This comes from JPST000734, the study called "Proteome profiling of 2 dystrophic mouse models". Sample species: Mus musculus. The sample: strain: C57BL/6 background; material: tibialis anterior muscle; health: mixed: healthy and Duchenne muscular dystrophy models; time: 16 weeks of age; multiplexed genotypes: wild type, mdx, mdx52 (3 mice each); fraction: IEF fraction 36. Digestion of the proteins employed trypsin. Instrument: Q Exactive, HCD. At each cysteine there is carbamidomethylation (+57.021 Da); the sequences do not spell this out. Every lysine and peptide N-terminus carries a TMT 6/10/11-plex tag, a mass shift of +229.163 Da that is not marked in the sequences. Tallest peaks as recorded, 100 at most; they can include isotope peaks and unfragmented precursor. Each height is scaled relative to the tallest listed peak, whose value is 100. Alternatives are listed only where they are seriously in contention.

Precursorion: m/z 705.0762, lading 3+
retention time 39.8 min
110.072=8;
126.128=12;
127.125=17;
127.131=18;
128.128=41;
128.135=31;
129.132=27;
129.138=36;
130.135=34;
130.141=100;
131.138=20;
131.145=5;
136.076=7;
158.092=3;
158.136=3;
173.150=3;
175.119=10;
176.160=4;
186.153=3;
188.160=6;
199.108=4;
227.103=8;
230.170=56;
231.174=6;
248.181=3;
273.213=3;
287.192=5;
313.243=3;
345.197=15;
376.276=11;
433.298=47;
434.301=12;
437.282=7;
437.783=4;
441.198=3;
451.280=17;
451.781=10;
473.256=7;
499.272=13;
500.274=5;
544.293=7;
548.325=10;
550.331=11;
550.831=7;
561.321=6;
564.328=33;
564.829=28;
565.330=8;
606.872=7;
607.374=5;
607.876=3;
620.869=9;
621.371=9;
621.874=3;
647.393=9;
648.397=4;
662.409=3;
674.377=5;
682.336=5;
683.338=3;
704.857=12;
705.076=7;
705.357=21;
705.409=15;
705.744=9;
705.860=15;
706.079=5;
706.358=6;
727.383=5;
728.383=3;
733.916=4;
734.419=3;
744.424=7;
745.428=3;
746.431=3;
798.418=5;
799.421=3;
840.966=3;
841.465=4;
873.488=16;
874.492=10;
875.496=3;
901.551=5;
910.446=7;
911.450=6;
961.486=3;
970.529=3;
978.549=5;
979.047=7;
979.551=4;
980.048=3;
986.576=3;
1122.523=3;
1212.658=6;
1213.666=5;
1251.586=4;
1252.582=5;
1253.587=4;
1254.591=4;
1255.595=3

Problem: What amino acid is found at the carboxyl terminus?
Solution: Lysine [K].

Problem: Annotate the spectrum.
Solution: 376.276 y1; 433.298 y2; 548.325 y3; 647.393 y4; 873.488 y6; 986.576 y7; 1212.658 y9; 345.197 b1; 473.256 b2; 544.293 b3; 901.551 b4; 451.280 b4++; 564.328 b6++; 620.869 b7++; 733.916 b9++; 840.966 b11++; 705.076 prec+++; 441.198 PEVD internal; 230.170 tag ion; 126.128 reporter ion; 127.125 reporter ion; 127.131 reporter ion; 128.128 reporter ion; 128.135 reporter ion; 129.132 reporter ion; 129.138 reporter ion; 130.135 reporter ion; 130.141 reporter ion; 131.138 reporter ion; 131.145 reporter ion; 231.174 tag ion isotope; 434.301 y2 isotope; 451.781 b4++ isotope; 564.829 b6++ isotope; 565.330 b6++ 2nd isotope; 621.371 b7++ isotope; 621.874 b7++ 2nd isotope; 648.397 y4 isotope; 705.409 prec+++ isotope; 705.744 prec+++ 2nd isotope; 706.079 prec+++ 3rd isotope; 734.419 b9++ isotope; 841.465 b11++ isotope; 874.492 y6 isotope; 875.496 y6 2nd isotope; 1213.666 y9 isotope

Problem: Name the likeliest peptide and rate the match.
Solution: {"DQAKPELPEVDGK": "99%"}